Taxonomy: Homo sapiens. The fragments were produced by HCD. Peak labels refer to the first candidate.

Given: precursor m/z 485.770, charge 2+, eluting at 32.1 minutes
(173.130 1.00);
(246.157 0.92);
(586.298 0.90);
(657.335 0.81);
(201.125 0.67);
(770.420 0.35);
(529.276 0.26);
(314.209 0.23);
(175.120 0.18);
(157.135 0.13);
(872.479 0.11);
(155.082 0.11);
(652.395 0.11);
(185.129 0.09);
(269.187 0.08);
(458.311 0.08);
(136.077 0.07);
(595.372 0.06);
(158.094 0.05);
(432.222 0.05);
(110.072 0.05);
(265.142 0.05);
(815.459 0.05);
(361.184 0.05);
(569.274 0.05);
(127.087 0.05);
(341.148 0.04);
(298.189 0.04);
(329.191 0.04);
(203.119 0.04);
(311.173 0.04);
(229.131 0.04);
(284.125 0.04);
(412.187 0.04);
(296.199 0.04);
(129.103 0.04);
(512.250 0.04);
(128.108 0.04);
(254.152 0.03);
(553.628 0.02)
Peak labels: 175.12 (y1), 246.16 (y2), 361.18 (y3), 432.22 (y4), 529.28 (y5), 265.14 (y5++), 586.30 (y6), 657.34 (y7), 770.42 (y8), 201.13 (b2), 314.21 (b3), 158.09 (y1-NH3), 229.13 (y2-NH3), 512.25 (y5-NH3), 569.27 (y6-NH3), 296.20 (b3-H2O), 173.13 (a2), 127.09 (int GP-CO), 155.08 (int GP), 157.14 (int LA-CO), 185.13 (int LA), 284.13 (int PAD), 341.15 (int GPAD)
Best candidate: SLLAGPADAR (confidence 99%)
Share of listed intensity explained: 87%; Backbone bonds with an ion: 8 of 9; Order not shown by the fragments: S1-L2